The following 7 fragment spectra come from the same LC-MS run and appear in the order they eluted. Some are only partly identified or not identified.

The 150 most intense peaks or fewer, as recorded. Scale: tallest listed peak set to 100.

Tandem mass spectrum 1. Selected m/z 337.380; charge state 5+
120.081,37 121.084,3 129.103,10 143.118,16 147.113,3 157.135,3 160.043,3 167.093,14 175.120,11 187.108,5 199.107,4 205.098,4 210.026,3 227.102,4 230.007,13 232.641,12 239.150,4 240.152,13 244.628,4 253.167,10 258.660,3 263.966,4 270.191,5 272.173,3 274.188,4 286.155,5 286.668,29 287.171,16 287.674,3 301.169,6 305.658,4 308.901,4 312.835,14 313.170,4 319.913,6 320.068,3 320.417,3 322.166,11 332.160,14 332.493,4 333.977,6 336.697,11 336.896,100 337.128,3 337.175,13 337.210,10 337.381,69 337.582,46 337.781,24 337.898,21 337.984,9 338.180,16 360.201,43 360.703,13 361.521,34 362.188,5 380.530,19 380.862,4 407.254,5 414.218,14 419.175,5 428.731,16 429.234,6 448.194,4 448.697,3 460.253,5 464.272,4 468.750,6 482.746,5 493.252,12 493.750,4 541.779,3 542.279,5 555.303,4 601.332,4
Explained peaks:
- 175.120: y1 +R
- 272.173: y2 +P
- 286.668: y5 2+ +SGR
- 360.201: y6 2+ +F
- 428.731: y7 2+ +H
- 286.155: y7 3+
- 493.252: y8 2+ +E
- 541.779: y9 2+ +P
- 361.521: y9 3+
- 270.191: b2 +IR
- 464.272: b3 +H(+57.02)
- 232.641: b3 2+
- 601.332: b4 +H
- 301.169: b4 2+
- 414.218: b6 2+ +PE
- 482.746: b7 2+ +H
- 322.166: b7 3+
- 555.303: y5-NH3
- 253.167: b2-NH3
- 333.977: prec-NH3 5+
- 337.381: prec 5+
- 199.107: internal PE-CO
- 227.102: internal PE
- 120.081: imm F
- 121.084: imm F isotope
- 287.171: y5 2+ isotope
- 287.674: y5 2+ 2nd isotope
- 337.582: prec 5+ isotope
- 337.781: prec 5+ 2nd isotope
- 337.984: prec 5+ 3rd isotope
- 360.703: y6 2+ isotope
- 429.234: y7 2+ isotope
- 493.750: y8 2+ isotope
Sequence: IRH(+57.02)HPEHFSGRPR
Certainty: 45%
Alternatives: IRHH(+57.02)PEHFSGRPR - 15%; (+57.02)-IRHHPEHFSGRPR - 10%

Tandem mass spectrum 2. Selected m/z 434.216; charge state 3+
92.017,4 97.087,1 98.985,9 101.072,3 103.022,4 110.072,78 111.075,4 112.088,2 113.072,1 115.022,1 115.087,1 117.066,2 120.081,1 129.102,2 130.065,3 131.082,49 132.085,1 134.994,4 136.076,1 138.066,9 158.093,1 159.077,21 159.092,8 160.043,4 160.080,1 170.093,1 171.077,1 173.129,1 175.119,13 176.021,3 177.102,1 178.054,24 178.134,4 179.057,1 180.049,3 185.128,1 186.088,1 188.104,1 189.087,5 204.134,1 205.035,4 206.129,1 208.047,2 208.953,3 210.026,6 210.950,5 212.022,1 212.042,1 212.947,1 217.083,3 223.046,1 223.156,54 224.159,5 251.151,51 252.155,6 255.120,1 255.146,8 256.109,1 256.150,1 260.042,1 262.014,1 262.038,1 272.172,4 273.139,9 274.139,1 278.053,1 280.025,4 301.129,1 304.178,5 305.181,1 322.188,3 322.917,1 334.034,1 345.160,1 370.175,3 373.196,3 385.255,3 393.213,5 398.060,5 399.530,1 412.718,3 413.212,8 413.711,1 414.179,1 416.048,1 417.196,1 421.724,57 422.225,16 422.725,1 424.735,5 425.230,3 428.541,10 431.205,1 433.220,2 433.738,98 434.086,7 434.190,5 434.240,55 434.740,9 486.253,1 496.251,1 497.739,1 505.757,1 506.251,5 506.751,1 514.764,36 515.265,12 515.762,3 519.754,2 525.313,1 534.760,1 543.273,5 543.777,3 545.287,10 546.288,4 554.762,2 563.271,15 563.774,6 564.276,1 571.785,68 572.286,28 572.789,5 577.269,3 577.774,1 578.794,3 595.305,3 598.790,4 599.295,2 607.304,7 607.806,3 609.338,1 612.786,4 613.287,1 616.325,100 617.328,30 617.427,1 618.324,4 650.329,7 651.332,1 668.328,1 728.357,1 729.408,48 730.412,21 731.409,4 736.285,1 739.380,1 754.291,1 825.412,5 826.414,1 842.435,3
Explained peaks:
- 175.119: y1 +R
- 373.196: y5 2+
- 842.435: y6 +P
- 421.724: y6 2+
- 514.764: y7 2+ +W
- 571.785: y8 2+ +N
- 607.304: y9 2+ +A
- 159.077: b2 +SA
- 158.093: y1-NH3
- 728.357: y5-NH3
- 825.412: y6-NH3
- 413.212: y6-NH3 2+
- 506.251: y7-NH3 2+
- 563.271: y8-NH3 2+
- 598.790: y9-NH3 2+
- 554.762: b9-H2O 2+
- 131.082: a2
- 428.541: prec-NH3 3+
- 186.088: internal AN
- 301.129: internal NW
- 668.328: internal PYGH(+57.02)R
- 110.072: imm H
- 112.088: imm R-NH3
- 136.076: imm Y
- 159.092: imm W
- 111.075: imm H isotope
- 132.085: a2 isotope
- 160.080: b2 isotope
- 413.711: y6-NH3 2+ isotope
- 422.225: y6 2+ isotope
- 422.725: y6 2+ 2nd isotope
- 506.751: y7-NH3 2+ isotope
- 515.265: y7 2+ isotope
- 515.762: y7 2+ 2nd isotope
- 563.774: y8-NH3 2+ isotope
- 564.276: y8-NH3 2+ 2nd isotope
- 572.286: y8 2+ isotope
- 572.789: y8 2+ 2nd isotope
- 599.295: y9-NH3 2+ isotope
- 607.806: y9 2+ isotope
- 826.414: y6-NH3 isotope
Sequence: SANWPYGH(+57.02)RR
Certainty: 70%

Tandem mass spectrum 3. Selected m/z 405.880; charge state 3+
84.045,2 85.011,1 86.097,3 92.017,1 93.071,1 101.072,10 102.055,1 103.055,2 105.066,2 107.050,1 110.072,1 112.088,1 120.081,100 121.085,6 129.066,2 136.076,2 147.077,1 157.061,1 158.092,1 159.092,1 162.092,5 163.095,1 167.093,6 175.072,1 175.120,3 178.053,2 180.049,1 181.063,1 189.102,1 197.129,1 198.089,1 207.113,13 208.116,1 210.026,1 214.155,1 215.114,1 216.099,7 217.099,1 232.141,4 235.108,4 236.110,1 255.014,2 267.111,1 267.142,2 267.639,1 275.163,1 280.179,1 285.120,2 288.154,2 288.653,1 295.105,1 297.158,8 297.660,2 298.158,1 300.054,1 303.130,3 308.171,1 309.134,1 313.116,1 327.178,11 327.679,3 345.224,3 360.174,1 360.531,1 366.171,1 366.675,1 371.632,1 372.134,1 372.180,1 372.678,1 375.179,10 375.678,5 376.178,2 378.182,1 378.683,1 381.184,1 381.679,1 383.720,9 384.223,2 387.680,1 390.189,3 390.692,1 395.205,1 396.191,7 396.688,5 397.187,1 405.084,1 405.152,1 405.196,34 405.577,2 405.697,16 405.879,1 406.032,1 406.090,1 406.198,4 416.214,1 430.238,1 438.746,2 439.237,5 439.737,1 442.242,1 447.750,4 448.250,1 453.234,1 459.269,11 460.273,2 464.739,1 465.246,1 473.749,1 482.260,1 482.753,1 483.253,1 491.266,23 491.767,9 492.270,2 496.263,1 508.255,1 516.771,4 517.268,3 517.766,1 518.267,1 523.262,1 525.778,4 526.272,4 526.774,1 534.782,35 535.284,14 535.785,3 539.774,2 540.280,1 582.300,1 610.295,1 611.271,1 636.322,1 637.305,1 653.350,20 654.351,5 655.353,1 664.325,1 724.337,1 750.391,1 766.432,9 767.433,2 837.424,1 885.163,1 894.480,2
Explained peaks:
- 175.120: y1 +R
- 232.141: y2 +G
- 345.224: y3 +L
- 459.269: y4 +N
- 653.350: y5 +H(+57.02)
- 327.178: y5 2+
- 766.432: y6 +I
- 383.720: y6 2+
- 447.750: y7 2+ +Q
- 491.266: y8 2+ +S
- 534.782: y9 2+ +S
- 235.108: b2 +FS
- 158.092: y1-NH3
- 215.114: y2-NH3
- 442.242: y4-NH3
- 636.322: y5-NH3
- 439.237: y7-NH3 2+
- 482.260: y8-H2O 2+
- 482.753: y8-NH3 2+
- 525.778: y9-H2O 2+
- 526.272: y9-NH3 2+
- 217.099: b2-H2O
- 207.113: a2
- 405.879: prec 3+
- 147.077: internal SS-CO
- 157.061: internal SS-H2O
- 175.072: internal SS
- 198.089: internal SQ-H2O
- 216.099: internal SQ
- 280.179: internal IH(+57.02)-CO
- 285.120: internal SSQ-H2O
- 303.130: internal SSQ
- 308.171: internal IH(+57.02)
- 309.134: internal H(+57.02)N
- 416.214: internal SSQI
- 523.262: internal SQIH(+57.02)
- 84.045: imm Q-NH3
- 86.097: imm L/I
- 101.072: imm Q
- 110.072: imm H
- 112.088: imm R-NH3
- 120.081: imm F
- 121.085: imm F isotope
- 208.116: a2 isotope
- 236.110: b2 isotope
- 327.679: y5 2+ isotope
- 384.223: y6 2+ isotope
- 439.737: y7-NH3 2+ isotope
- 448.250: y7 2+ isotope
- 460.273: y4 isotope
- 483.253: y8-NH3 2+ isotope
- 491.767: y8 2+ isotope
- 492.270: y8 2+ 2nd isotope
- 526.774: y9-NH3 2+ isotope
- 535.284: y9 2+ isotope
- 535.785: y9 2+ 2nd isotope
- 654.351: y5 isotope
- 655.353: y5 2nd isotope
- 767.433: y6 isotope
Sequence: FSSQIH(+57.02)NLGR
Certainty: 90%
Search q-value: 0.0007

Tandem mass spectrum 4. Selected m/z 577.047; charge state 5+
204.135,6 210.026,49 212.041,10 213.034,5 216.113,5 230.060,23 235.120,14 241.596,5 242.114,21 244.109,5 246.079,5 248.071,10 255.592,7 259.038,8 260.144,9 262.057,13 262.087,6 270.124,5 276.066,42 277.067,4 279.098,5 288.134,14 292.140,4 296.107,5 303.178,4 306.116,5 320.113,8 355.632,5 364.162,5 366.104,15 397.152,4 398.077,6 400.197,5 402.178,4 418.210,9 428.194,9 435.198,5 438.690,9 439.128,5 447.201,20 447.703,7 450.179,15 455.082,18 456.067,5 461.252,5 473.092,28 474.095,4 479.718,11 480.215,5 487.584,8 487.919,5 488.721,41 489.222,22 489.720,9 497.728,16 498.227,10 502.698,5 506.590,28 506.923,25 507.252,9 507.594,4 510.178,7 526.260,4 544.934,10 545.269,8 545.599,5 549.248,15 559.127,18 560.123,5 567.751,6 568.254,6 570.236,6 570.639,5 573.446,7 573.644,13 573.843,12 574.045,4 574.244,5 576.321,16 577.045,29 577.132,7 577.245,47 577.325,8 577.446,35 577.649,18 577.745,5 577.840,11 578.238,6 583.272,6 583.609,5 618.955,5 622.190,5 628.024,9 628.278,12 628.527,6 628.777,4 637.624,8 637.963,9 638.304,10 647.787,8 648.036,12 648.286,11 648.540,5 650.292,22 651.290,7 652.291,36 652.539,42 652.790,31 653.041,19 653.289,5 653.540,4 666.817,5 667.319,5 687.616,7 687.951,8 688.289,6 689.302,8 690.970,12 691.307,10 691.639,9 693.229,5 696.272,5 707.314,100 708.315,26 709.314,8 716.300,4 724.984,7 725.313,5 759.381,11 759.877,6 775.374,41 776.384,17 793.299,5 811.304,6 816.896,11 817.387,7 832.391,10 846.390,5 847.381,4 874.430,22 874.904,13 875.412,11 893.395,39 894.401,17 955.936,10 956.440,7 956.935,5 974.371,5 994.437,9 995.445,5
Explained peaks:
- 461.252: y3 +WQK
- 775.374: y6 +GEQ
- 666.817: y10 2+
- 487.584: y11 3+ +K
- 759.381: y12 2+ +G
- 506.590: y12 3+
- 816.896: y13 2+ +D
- 544.934: y13 3+
- 583.272: y14 3+ +D
- 955.936: y15 2+ +Y
- 637.624: y15 3+
- 690.970: y16 3+ +C(+57.02)
- 276.066: b2 +C(+57.02)D
- 510.178: b4 +PH
- 255.592: b4 2+
- 320.113: b5 2+ +E
- 355.632: b6 2+ +A
- 811.304: b7 +T
- 526.260: y8-NH3 2+
- 793.299: b7-H2O
- 397.152: b7-H2O 2+
- 248.071: a2
- 573.446: prec-H2O 5+
- 573.644: prec-NH3 5+
- 577.045: prec 5+
- 364.162: internal PHE
- 435.198: internal PHEA
- 439.128: internal C(+57.02)YD
- 277.067: b2 isotope
- 487.919: y11 3+ isotope
- 506.923: y12 3+ isotope
- 545.269: y13 3+ isotope
- 545.599: y13 3+ 2nd isotope
- 573.843: prec-NH3 5+ isotope
- 574.045: prec-NH3 5+ 2nd isotope
- 574.244: prec-NH3 5+ 3rd isotope
- 577.245: prec 5+ isotope
- 577.446: prec 5+ 2nd isotope
- 577.649: prec 5+ 3rd isotope
- 583.609: y14 3+ isotope
- 637.963: y15 3+ isotope
- 638.304: y15 3+ 2nd isotope
- 667.319: y10 2+ isotope
- 691.307: y16 3+ isotope
- 691.639: y16 3+ 2nd isotope
- 759.877: y12 2+ isotope
- 776.384: y6 isotope
- 956.440: y15 2+ isotope
- 956.935: y15 2+ 2nd isotope
Sequence: C(+57.02)DPHEATC(+57.02)YDDGKTYH(+57.02)VGEQWQK
Certainty: 60%
Alternatives: C(+57.02)DPHEATC(+57.02)YDDGK(+57.02)TYHVGEQWQK - 5%

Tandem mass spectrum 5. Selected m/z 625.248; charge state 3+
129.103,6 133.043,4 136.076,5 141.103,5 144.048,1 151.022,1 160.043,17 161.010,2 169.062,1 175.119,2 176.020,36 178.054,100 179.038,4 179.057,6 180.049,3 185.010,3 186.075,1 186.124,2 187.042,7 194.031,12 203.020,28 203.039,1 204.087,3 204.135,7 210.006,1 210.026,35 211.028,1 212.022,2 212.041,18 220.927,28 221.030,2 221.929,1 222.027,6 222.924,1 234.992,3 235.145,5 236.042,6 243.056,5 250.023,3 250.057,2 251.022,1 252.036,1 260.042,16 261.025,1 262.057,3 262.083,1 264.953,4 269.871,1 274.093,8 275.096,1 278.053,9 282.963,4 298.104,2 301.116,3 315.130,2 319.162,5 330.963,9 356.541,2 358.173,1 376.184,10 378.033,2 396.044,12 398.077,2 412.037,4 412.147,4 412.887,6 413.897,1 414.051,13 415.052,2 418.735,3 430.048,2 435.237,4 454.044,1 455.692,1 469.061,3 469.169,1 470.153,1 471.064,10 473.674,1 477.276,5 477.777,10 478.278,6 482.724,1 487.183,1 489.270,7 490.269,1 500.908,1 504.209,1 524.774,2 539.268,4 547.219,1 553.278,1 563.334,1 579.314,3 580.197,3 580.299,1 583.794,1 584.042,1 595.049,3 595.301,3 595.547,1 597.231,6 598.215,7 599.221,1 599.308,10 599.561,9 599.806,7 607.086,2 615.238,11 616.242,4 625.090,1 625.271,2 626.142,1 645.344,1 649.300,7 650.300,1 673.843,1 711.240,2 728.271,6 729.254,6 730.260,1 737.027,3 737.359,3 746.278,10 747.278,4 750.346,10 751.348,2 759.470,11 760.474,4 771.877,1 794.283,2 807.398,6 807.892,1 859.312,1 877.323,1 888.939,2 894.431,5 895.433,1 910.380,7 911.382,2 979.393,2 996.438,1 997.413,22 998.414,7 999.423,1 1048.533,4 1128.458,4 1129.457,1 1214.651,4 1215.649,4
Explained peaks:
- 204.135: y2 +GK
- 319.162: y3 +N(+0.98)
- 376.184: y4 +G
- 489.270: y5 +L
- 649.300: y6 +C(+57.02)
- 750.346: y7 +T
- 910.380: y8 +C(+57.02)
- 455.692: y8 2+
- 997.413: y9 +S
- 1128.458: y10 +M
- 315.130: b3 +QGE
- 487.183: b5 +N(+0.98)G
- 615.238: b6 +Q
- 746.278: b7 +M
- 877.323: b8 +M
- 129.103: y1-H2O
- 186.124: y2-H2O
- 358.173: y4-H2O
- 979.393: y9-H2O
- 169.062: b2-NH3
- 298.104: b3-NH3
- 412.147: b4-H2O
- 469.169: b5-H2O
- 470.153: b5-NH3
- 597.231: b6-H2O
- 598.215: b6-NH3
- 728.271: b7-H2O
- 729.254: b7-NH3
- 859.312: b8-H2O
- 133.043: imm C(cam)
- 490.269: y5 isotope
- 599.221: b6-NH3 isotope
- 616.242: b6 isotope
- 650.300: y6 isotope
- 730.260: b7-NH3 isotope
- 747.278: b7 isotope
- 751.348: y7 isotope
- 911.382: y8 isotope
- 998.414: y9 isotope
- 999.423: y9 2nd isotope
- 1129.457: y10 isotope
Sequence: QGEN(+0.98)GQMMSC(+57.02)TC(+57.02)LGN(+0.98)GK
Certainty: 95%
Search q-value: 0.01

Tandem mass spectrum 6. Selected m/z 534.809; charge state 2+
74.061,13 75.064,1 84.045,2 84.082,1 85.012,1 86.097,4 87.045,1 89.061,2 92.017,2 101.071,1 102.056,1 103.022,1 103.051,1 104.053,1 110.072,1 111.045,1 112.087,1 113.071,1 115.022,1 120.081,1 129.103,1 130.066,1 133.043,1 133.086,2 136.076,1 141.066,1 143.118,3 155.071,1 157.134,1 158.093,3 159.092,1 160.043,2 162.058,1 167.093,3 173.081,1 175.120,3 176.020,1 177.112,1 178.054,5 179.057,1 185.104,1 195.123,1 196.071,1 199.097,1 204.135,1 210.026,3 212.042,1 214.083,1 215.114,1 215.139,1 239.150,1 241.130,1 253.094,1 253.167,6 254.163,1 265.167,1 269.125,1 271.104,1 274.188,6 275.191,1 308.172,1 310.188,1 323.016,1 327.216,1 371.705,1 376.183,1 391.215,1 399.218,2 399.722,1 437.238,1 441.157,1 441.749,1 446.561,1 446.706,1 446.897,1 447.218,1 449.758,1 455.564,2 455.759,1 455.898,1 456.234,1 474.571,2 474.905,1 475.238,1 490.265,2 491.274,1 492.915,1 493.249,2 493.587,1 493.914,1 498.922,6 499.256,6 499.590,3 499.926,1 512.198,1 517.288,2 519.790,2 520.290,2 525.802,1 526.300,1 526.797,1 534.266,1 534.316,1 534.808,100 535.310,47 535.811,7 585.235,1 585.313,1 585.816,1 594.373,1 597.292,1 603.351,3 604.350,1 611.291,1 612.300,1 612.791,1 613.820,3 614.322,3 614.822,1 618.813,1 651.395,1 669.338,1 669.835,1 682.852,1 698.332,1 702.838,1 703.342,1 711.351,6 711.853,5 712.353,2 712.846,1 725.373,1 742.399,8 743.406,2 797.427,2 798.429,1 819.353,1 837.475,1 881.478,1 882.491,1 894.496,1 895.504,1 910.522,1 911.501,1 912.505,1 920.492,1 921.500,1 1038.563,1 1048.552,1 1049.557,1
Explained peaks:
- 175.120: y1 +R
- 475.238: y4 +GWG
- 742.399: y7 +PAV
- 371.705: y7 2+
- 449.758: y8 2+ +R
- 327.216: b2 +(+57.02)-IR
- 594.373: b5 +PAV
- 651.395: b6 +G
- 837.475: b7 +W
- 894.496: b8 +G
- 158.093: y1-NH3
- 215.114: y2-NH3
- 725.373: y7-NH3
- 881.478: y8-NH3
- 310.188: b2-NH3
- 239.150: b4-H2O 2+
- 143.118: a1
- 525.802: prec-H2O 2+
- 526.300: prec-NH3 2+
- 534.808: prec 2+
- 86.097: imm L/I
- 112.087: imm R-NH3
- 159.092: imm W
- 526.797: prec-NH3 2+ isotope
- 535.310: prec 2+ isotope
- 535.811: prec 2+ 2nd isotope
- 743.406: y7 isotope
- 895.504: b8 isotope
Sequence: (+57.02)-IRPAVGWGR
Certainty: 65%

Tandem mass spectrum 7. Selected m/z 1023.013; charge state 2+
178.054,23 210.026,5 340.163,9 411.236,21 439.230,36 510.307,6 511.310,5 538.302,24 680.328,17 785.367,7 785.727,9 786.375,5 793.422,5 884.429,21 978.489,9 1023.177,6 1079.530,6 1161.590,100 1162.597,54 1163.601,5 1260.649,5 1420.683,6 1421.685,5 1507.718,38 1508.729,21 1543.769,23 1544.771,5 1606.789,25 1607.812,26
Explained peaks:
- 1161.590: y12
- 1260.649: y13 +V
- 1420.683: y14 +C(+57.02)
- 1507.718: y15 +S
- 1606.789: y16 +V
- 340.163: b5
- 439.230: b6 +V
- 538.302: b7 +V
- 785.367: b9 +SC(+57.02)
- 884.429: b10 +V
- 411.236: a6
- 510.307: a7
- 786.375: b9 isotope
- 1162.597: y12 isotope
- 1163.601: y12 2nd isotope
- 1421.685: y14 isotope
- 1508.729: y15 isotope
Sequence: GGGPAVVSC(+57.02)VPGPVYAASSGQK
Certainty: 90%
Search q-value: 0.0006

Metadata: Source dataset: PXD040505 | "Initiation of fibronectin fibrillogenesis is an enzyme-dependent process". Sampled organism(s): Homo sapiens. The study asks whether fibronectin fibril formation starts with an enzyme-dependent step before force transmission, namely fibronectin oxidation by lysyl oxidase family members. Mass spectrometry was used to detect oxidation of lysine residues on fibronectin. Proteins were digested with trypsin. Fragmentation by HCD.